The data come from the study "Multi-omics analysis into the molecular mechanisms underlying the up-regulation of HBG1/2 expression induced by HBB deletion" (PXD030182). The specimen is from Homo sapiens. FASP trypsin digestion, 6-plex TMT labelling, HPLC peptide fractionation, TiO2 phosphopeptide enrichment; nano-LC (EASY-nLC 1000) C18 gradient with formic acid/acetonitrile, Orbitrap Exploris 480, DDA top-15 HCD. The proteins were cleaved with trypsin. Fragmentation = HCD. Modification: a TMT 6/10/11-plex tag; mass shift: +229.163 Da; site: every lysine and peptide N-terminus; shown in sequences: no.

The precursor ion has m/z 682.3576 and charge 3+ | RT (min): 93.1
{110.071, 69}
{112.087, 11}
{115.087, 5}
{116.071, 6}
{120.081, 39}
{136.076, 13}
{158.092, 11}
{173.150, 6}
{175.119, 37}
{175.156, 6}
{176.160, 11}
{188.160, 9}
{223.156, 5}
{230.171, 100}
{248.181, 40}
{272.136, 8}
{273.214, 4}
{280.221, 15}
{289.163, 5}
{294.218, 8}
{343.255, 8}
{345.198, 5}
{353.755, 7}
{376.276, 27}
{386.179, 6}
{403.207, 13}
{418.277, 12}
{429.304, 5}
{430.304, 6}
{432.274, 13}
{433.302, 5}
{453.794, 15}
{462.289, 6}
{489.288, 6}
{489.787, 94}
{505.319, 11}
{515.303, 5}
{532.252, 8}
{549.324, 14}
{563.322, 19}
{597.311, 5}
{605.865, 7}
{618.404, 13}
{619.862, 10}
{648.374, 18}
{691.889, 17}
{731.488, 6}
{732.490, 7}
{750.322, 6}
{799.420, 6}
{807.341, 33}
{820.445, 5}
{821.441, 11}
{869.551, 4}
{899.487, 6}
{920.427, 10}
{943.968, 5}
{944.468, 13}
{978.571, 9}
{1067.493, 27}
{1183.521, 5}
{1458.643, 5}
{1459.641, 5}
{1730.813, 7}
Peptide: KFEDFLGSMENNR
Conf.: secure, 99%
Modifications: only the fixed ones
Chemical formula: C84[13C]8H143N21[15N]2O27S
Calculated monoisotopic mass: 2044.0454 Da
Intensity explained: 55%
Cleavages seen: 11 of 12
Measured neutral mass: 2044.051 Da
Order not shown by the fragments: F2-E3
Fragment annotation: imm. R-NH3 112.087; imm. F 120.081; y1-NH3 158.092; y1 175.119; tag ion 230.171; y2-NH3 272.136; y2 289.163; b1++ 294.218; y3-NH3 386.179; y3 403.207; b3++ 432.274; b4++ 489.787; y4 532.252; b5++ 563.322; b6++ 619.862; b7++ 648.374; b8++ 691.889; y6 750.322; y7 807.341; y8 920.427; b4 978.571; y9 1067.493; y12 1458.643; y12 M+1 1459.641